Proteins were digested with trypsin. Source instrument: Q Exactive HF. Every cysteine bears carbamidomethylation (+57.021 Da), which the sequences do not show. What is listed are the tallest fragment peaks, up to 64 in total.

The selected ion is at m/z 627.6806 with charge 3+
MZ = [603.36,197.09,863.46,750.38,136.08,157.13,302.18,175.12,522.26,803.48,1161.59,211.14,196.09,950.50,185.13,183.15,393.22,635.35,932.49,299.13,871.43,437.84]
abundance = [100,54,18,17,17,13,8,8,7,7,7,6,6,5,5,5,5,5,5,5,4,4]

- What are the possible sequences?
  N(+0.98)GVHILDLSQTVPLFAR
Estimated confidence: strong

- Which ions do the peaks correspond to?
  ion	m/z
y1	175.12
internal PL-CO	183.15
b4-H2O(2+)	196.09
internal PL	211.14
y5(2+)	302.18
y3	393.22
b5	522.26
y5	603.36
b6	635.35
b7	750.38
y7	803.48
b8	863.46
b9-H2O	932.49
b9	950.50
b11-H2O	1161.59

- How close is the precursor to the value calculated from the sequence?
  The error is +2.3 ppm relative to the theoretical m/z of 627.6791.

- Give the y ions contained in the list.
  y1, y3, y5 and y7.

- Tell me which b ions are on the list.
  b5, b6, b7, b8 and b9.

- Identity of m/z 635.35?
  m/z 635.35 is assigned as b6, that is, the first 6 residues (NGVHIL), charge 1+.